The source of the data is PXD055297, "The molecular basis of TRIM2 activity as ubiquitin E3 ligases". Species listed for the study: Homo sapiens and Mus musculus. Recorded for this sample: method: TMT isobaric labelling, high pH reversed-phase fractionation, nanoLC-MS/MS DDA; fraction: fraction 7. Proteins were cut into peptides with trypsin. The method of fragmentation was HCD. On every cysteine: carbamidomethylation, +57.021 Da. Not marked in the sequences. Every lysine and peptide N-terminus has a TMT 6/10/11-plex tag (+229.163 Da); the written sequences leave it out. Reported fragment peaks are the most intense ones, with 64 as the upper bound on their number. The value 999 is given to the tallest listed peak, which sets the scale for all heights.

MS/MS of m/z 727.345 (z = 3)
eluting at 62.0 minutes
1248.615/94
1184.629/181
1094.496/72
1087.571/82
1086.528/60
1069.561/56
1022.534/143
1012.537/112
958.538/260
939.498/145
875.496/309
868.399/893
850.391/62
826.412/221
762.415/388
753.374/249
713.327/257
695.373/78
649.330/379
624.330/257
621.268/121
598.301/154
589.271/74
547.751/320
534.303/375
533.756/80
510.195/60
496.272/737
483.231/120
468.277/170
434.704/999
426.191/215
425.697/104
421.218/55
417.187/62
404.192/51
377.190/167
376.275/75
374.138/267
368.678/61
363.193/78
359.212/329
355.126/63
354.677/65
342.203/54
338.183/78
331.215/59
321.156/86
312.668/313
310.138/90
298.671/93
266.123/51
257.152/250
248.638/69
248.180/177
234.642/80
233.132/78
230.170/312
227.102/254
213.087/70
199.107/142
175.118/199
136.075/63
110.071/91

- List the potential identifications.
  - EHQEDPEM(ox)LIDLM(ox)YR - 0.99

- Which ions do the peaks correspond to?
  175.118 (y1); 338.183 (y2); 598.301 (y4); 713.327 (y5); 826.412 (y6); 939.498 (y7); 1086.528 (y8); 359.212 (b1); 496.272 (b2); 248.638 (b2++); 624.330 (b3); 312.668 (b3++); 753.374 (b4); 377.190 (b4++); 868.399 (b5); 434.704 (b5++); 483.231 (b6++); 1094.496 (b7); 547.751 (b7++); 621.268 (b8++); 321.156 (y2-NH3); 421.218 (y3-CH4SO); 534.303 (y4-CH4SO); 649.330 (y5-CH4SO); 762.415 (y6-CH4SO); 875.496 (y7-CH4SO); 1022.534 (y8-CH4SO); 368.678 (b4-NH3++); 850.391 (b5-H2O); 425.697 (b5-H2O++); 426.191 (b5-NH3++); 331.215 (a1); 468.277 (a2); 199.107 (int PE-CO); 213.087 (int DP); 227.102 (int PE); 266.123 (int HQ); 342.203 (int LID); 374.138 (int PEM(ox)); 510.195 (int HQED); 110.071 (imm. H); 136.075 (imm. Y); 230.170 (tag ion)

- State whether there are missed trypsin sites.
  No missed sites.

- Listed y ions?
  y1, y2, y4, y5, y6, y7 and y8.

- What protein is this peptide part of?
  Dedicator of cytokinesis protein 6 (DOCK6, Q96HP0, Homo sapiens), residues 1570 to 1584 (shared; other genes: 2).

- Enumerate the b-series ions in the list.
  b1, b2, b3, b4, b5, b6, b7 and b8.